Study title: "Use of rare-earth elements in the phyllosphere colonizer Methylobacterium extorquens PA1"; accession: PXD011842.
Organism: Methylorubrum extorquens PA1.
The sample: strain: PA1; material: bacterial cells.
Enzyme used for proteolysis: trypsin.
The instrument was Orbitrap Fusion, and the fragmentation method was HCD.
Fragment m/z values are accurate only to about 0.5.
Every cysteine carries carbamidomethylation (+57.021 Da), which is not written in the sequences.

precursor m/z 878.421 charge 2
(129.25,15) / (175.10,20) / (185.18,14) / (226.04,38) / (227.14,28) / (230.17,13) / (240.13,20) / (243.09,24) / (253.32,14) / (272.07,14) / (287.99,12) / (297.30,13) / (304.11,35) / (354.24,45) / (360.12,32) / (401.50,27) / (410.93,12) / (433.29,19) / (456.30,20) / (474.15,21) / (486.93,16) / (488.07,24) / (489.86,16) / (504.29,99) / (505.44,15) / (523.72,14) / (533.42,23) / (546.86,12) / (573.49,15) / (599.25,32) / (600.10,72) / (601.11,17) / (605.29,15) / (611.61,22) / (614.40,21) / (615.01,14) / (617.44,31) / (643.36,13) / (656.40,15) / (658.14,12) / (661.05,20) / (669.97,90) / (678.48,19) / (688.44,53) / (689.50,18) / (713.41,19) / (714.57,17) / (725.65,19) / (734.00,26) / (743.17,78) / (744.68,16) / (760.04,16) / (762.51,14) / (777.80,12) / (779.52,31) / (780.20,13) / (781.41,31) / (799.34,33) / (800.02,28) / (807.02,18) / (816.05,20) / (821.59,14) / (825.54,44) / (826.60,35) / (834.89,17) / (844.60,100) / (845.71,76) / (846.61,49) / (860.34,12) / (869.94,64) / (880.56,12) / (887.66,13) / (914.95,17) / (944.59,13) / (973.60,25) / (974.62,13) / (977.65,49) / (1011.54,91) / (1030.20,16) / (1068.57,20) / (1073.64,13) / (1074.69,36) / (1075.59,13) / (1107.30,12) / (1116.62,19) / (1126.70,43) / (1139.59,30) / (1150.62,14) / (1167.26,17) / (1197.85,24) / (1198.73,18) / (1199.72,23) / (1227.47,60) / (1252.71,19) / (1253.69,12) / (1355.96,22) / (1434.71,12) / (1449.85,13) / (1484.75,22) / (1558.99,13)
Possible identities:
  SAIEQTDWHAIAEER: 99%
Elemental formula: C75H114N22O27
Theoretical neutral mass: 1754.8224 Da
Matched intensity: 32%
Bonds covered: 13 of 14
Residues the ladder does not order: S1-A2
Matched peaks: 175.10 [y1] | 304.11 [y2] | 433.29 [y3] | 504.29 [y4] | 617.44 [y5] | 688.44 [y6] | 825.54 [y7] | 1011.54 [y8] | 1126.70 [y9] | 1227.47 [y10] | 614.40 [y10++] | 678.48 [y11++] | 1484.75 [y12] | 743.17 [y12++] | 799.34 [y13++] | 272.07 [b3] | 401.50 [b4] | 1068.57 [b9] | 1139.59 [b10] | 1252.71 [b11] | 1434.71 [b13-H2O] | 505.44 [y4 iso1] | 689.50 [y6 iso1] | 1253.69 [b11 iso1]